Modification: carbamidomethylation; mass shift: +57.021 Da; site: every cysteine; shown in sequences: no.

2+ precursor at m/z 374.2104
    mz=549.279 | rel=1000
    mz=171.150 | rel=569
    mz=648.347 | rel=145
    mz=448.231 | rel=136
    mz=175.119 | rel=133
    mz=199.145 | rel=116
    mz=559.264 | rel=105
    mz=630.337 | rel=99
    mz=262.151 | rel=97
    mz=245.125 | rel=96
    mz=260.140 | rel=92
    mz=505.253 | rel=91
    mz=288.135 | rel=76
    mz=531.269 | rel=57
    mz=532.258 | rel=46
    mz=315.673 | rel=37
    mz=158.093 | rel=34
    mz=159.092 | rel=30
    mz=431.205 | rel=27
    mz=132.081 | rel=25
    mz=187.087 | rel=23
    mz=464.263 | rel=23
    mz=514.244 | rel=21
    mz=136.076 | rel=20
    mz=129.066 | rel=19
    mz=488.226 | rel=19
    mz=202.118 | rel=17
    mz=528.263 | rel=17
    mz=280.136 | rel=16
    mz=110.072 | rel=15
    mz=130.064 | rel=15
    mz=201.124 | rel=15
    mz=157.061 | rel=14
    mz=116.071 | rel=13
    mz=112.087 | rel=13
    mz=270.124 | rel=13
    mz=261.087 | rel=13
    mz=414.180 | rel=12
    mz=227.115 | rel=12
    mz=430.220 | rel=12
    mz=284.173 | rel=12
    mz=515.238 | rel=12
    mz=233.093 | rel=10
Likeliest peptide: VVTWSR
ID confidence: very high, 99%
Chemical formula: C34H54N10O9 | Monoisotopic mass: 746.4075 Da | Precursor mass error: -1.7 ppm | Bond coverage: 5 of 5 | Protein match: Microprocessor complex subunit DGCR8 (DGCR8, Q8WYQ5) | Protein positions: 326-331 | Residues whose order the peaks leave open: none
Fragment ions: 549.279: y4; 171.150: a2; 648.347: y5; 448.231: y3; 175.119: y1; 199.145: b2; 630.337: y5-H2O; 262.151: y2; 245.125: y2-NH3; 260.140: internal TW-CO; 288.135: internal TW; 531.269: y4-H2O; 315.673: y5-H2O(2+); 158.093: y1-NH3; 159.092: immonium W; 431.205: y3-NH3; 201.124: internal VT; 112.087: immonium R-NH3; 270.124: internal TW-H2O; 430.220: y3-H2O

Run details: Sample source (organism): Homo sapiens. Peptides were produced with trypsin as the protease. Fragmentation | HCD.